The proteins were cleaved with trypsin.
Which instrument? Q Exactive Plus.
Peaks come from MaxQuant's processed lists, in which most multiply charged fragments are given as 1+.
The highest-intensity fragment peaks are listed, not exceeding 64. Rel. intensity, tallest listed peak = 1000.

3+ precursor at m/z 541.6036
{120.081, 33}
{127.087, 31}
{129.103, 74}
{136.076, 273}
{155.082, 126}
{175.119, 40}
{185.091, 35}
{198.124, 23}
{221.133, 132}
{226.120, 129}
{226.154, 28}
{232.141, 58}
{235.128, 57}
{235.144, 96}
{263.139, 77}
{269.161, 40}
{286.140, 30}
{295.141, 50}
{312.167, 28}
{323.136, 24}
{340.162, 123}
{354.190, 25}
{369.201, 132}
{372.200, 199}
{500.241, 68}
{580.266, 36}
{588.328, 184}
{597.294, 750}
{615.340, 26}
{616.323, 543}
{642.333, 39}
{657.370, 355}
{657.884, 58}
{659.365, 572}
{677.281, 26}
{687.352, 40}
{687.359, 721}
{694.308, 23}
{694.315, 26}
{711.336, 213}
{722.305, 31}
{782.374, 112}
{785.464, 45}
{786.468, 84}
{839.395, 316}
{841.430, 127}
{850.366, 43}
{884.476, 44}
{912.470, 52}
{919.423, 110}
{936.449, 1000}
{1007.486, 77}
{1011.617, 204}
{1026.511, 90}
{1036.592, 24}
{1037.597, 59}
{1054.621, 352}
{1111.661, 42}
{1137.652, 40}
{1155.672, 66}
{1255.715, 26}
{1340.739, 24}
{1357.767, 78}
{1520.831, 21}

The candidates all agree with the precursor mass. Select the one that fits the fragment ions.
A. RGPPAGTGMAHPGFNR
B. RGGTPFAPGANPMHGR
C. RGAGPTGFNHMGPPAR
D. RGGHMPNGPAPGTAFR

Pick B, RGGTPFAPGANPMHGR. Matched fragment ions of the b and y series: 1 for A, 17 for B, 2 for C and 1 for D.

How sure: very strong
Fragment assignments: imm F = 120.081; internal PG-CO = 127.087; internal PG = 155.082; y1 = 175.119; internal APG = 226.120; y2 = 232.141; b5^2 = 235.128; internal PGAN = 340.162; b4-H2O = 354.190; y3 = 369.201; b4 = 372.200; y4 = 500.241; y5-NH3 = 580.266; a6 = 588.328; y5 = 597.294; b6 = 616.323; a7 = 659.365; b7 = 687.359; y6-NH3 = 694.308; y6 = 711.336; y7 = 782.374; y8 = 839.395; b9 = 841.430; a10 = 884.476; b10 = 912.470; y9-NH3 = 919.423; y9 = 936.449; y10 = 1007.486; b11 = 1026.511